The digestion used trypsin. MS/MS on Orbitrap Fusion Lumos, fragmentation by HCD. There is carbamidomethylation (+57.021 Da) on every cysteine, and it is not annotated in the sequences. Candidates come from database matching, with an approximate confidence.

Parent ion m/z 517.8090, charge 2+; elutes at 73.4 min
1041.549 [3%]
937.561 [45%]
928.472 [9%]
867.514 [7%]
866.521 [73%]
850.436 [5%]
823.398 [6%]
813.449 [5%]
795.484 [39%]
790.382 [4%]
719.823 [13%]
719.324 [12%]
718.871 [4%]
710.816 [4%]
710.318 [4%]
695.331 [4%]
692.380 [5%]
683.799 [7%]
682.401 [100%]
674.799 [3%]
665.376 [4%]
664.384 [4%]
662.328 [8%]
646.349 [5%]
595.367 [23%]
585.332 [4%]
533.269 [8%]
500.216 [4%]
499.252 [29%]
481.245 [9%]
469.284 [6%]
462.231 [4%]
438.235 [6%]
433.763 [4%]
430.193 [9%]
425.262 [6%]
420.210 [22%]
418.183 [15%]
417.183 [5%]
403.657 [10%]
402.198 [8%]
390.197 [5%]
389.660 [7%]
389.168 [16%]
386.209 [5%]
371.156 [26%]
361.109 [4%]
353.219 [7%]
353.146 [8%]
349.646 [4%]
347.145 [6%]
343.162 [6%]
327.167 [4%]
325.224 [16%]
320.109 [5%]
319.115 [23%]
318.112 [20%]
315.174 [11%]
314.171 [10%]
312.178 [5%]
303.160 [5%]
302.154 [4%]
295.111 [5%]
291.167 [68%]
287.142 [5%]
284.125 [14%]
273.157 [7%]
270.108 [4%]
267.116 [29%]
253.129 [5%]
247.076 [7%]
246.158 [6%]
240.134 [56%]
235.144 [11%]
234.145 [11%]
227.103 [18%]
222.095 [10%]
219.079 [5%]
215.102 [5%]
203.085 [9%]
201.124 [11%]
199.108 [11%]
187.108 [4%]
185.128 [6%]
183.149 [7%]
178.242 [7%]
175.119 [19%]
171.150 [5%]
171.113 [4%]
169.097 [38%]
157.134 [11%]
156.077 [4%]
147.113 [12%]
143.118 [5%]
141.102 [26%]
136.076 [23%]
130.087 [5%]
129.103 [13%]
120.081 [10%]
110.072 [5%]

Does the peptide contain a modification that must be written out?
No.

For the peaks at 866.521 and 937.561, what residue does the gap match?
The distance between the peaks is 71.040, which fits the residue mass of alanine (A), 71.037.

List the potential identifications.
  PAAISGLLHR 99%

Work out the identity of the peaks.
- y1, 175.119
- y2, 312.178
- y3, 425.262
- y5, 595.367
- y6, 682.401
- y7, 795.484
- y8, 866.521
- y8++, 433.763
- y9, 937.561
- y9++, 469.284
- b2, 169.097
- b3, 240.134
- b4, 353.219
- y6-H2O, 664.384
- y6-NH3, 665.376
- a2, 141.102
- a4, 325.224
- H immonium, 110.072

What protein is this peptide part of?
ATP-dependent 6-phosphofructokinase (pfkA, Q2RHQ0), residues 55 to 64 (not unique: other genes encoding it, 2).

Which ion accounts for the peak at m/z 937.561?
That peak, m/z 937.561, is y9: the last 9 residues (AAISGLLHR), charge 1+.